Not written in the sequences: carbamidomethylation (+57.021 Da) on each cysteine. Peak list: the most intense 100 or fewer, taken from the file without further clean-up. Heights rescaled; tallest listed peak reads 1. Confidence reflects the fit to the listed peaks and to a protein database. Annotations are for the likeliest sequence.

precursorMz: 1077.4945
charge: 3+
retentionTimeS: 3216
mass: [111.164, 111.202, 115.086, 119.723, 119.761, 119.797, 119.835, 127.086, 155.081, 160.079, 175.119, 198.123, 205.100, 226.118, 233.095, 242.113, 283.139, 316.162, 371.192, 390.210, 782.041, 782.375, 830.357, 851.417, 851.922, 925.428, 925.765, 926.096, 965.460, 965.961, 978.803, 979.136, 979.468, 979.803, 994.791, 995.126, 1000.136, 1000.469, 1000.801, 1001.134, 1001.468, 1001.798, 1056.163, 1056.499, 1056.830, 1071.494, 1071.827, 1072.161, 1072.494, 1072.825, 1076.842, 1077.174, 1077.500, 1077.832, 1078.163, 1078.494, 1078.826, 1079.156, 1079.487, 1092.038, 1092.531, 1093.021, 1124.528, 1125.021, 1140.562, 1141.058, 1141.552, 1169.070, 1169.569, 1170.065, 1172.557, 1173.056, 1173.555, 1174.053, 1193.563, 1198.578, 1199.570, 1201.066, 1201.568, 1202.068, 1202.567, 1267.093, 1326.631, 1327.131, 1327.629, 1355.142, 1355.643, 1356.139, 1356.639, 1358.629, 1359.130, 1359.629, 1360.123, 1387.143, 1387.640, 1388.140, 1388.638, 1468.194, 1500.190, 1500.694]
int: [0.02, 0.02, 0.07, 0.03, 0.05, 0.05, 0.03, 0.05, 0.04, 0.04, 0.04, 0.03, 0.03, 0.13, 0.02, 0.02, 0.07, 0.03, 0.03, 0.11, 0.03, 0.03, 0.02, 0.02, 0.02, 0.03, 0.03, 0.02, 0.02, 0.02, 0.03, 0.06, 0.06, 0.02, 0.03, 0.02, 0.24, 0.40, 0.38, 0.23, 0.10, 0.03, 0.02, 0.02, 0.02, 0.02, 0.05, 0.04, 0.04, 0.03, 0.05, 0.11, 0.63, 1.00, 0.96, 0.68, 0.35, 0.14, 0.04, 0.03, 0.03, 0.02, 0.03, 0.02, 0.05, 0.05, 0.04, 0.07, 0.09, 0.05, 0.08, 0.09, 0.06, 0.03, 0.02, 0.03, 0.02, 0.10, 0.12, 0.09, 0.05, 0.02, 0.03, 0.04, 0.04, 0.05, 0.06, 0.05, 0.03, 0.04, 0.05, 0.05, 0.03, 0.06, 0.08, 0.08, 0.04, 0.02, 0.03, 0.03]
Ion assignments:
175.119	y1
390.210	y3
851.417	y16++
965.460	y19++
1172.557	y23++
1201.066	y24++
1358.629	y27++
1387.143	y28++
1000.136	y30+++
233.095	b2
830.357	b8
1198.578	y12-CH4SO
1140.562	y23-CH4SO++
1169.070	y24-CH4SO++
1326.631	y27-CH4SO++
1355.142	y28-CH4SO++
205.100	a2
1056.163	precursor-CH4SO+++
1071.494	precursor-H2O+++
1071.827	precursor-NH3+++
1077.500	precursor+++
242.113	int GPS
283.139	int PQG
851.922	y16++ iso1
965.961	y19++ iso1
1000.469	y30+++ iso1
1000.801	y30+++ iso2
1001.134	y30+++ iso3
1056.499	precursor-CH4SO+++ iso1
1056.830	precursor-CH4SO+++ iso2
1072.161	precursor-NH3+++ iso1
1072.494	precursor-NH3+++ iso2
1072.825	precursor-NH3+++ iso3
1077.832	precursor+++ iso1
1078.163	precursor+++ iso2
1078.494	precursor+++ iso3
1141.058	y23-CH4SO++ iso1
1141.552	y23-CH4SO++ iso2
1169.569	y24-CH4SO++ iso1
1170.065	y24-CH4SO++ iso2
1173.056	y23++ iso1
1173.555	y23++ iso2
1174.053	y23++ iso3
1201.568	y24++ iso1
1202.068	y24++ iso2
1202.567	y24++ iso3
1327.131	y27-CH4SO++ iso1
1327.629	y27-CH4SO++ iso2
1355.643	y28-CH4SO++ iso1
1356.139	y28-CH4SO++ iso2
1356.639	y28-CH4SO++ iso3
1359.130	y27++ iso1
1359.629	y27++ iso2
1360.123	y27++ iso3
1387.640	y28++ iso1
1388.140	y28++ iso2
1388.638	y28++ iso3
Peptide candidates: {"MTPQGPSMGPPGYGGNPSVRPGLAQSGM[+15.9949]DQSR": "90%"}
Modifications: oxidation on M28; Precursor mass error: -2.7 ppm; Matched intensity: 77%; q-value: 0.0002; Organism: Homo sapiens; Measured neutral mass: 3229.462 Da

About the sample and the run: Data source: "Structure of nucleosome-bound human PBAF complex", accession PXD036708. The sample originates from Homo sapiens. Sample details: strain: Expi293F; material: purified recombinant PBAF complex bound to acetylated nucleosome; treatment: DSS cross-linking with ADP-BeF3. Enzyme used for proteolysis: trypsin. For these measurements the instrument was Q Exactive and fragmentation was done by HCD.